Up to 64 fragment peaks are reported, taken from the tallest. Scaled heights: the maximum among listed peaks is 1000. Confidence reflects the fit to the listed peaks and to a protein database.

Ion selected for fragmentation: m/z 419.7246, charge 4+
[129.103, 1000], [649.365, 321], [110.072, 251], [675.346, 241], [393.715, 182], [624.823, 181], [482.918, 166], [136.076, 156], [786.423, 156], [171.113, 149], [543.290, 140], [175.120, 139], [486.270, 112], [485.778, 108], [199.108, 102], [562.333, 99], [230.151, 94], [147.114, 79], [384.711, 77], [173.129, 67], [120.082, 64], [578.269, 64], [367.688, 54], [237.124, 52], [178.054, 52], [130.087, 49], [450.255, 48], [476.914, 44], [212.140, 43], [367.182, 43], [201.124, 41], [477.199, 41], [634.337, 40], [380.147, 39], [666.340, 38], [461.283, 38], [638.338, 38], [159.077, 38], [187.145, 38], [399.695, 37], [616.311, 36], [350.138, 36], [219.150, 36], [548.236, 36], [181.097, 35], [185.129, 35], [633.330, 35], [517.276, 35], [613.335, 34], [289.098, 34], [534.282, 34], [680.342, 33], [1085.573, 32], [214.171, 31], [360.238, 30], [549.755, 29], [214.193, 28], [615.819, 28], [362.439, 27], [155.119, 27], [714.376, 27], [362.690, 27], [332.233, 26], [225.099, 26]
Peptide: TKPTYDALHSTTGKR (confidence 0.98)
Mods: none
Formula: C72H118N22O24
Intensity explained: 59%
Bond coverage: 12 of 14
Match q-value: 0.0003
Specificity: one end was not made by the enzyme
Order taken from the database: T1-K2, G13-K14
Fragment ions: 110.072 imm(H), 136.076 imm(Y), 159.077 internal-TG, 171.113 internal-PT-CO, 175.120 y(1), 181.097 internal-PT-H2O, 185.129 internal-AL, 199.108 internal-PT, 212.140 b(2)-H2O, 225.099 internal-HS, 230.151 b(2), 350.138 internal-YDA, 360.238 y(3), 362.439 y(13)(4+), 362.690 y(13)(4+) 13C, 380.147 internal-TYD, 384.711 y(7)-H2O(2+), 393.715 y(7)(2+), 450.255 y(8)(2+), 461.283 y(4), 477.199 internal-PTYD, 482.918 y(13)(3+), 485.778 y(9)(2+), 534.282 y(10)-H2O(2+), 543.290 y(10)(2+), 548.236 internal-PTYDA, 562.333 y(5), 615.819 y(11)-H2O(2+), 616.311 y(11)-NH3(2+), 624.823 y(11)(2+), 649.365 y(6), 666.340 y(12)-H2O(2+), 675.346 y(12)(2+), 786.423 y(7), 1085.573 y(10)

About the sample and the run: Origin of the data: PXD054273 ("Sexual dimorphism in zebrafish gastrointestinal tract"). The sample originates from Danio rerio. Experimental condition: material: gastrointestinal tract. The proteins had been digested by trypsin. Precursors were fragmented using HCD; instrument: Q Exactive HF.